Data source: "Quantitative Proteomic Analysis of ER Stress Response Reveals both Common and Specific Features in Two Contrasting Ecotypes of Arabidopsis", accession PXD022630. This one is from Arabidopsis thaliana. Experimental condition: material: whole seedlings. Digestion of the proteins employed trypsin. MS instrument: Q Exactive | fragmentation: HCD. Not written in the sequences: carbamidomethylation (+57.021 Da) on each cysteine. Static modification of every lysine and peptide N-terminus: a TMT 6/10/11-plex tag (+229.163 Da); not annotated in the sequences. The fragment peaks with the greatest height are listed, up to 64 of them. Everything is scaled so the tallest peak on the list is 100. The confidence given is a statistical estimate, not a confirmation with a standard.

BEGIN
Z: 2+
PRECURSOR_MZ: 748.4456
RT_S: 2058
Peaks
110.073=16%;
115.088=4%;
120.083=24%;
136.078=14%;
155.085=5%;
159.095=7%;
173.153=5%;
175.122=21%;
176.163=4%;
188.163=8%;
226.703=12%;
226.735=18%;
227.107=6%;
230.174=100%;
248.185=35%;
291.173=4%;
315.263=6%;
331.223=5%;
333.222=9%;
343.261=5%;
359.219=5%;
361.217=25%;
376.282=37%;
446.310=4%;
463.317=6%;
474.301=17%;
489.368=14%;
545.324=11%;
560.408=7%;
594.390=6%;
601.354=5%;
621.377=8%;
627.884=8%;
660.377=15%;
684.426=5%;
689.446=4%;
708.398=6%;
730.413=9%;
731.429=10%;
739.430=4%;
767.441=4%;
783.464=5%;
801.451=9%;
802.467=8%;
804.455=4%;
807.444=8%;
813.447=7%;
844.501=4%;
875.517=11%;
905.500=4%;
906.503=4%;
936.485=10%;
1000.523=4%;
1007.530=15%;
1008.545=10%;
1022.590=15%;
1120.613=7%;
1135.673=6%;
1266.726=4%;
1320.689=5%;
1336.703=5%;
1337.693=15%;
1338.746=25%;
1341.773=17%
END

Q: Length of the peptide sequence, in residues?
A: It has 9 residues.

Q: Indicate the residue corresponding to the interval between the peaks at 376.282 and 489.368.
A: The residue matching the gap of 113.086 is leucine or isoleucine (L/I), residue mass 113.084.

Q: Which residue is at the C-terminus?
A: Lysine, symbol K.

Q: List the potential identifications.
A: MIFGEEALK
Confidence: 99%
Other candidates: -

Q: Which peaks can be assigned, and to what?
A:
120.083: imm(F)
230.174: cleaved tag
333.222: a1
361.217: b1
376.282: y1
446.310: a2
474.301: b2
489.368: y2
560.408: y3
621.377: b3
660.377: b4-H2O
689.446: y4
739.430: prec-H2O 2+
807.444: b5
875.517: y6
936.485: b6
1007.530: b7
1008.545: b7 isotope
1022.590: y7
1120.613: b8
1135.673: y8

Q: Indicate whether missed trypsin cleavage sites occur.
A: The peptide contains none.

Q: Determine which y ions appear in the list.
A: y1, y2, y3, y4, y6, y7 and y8.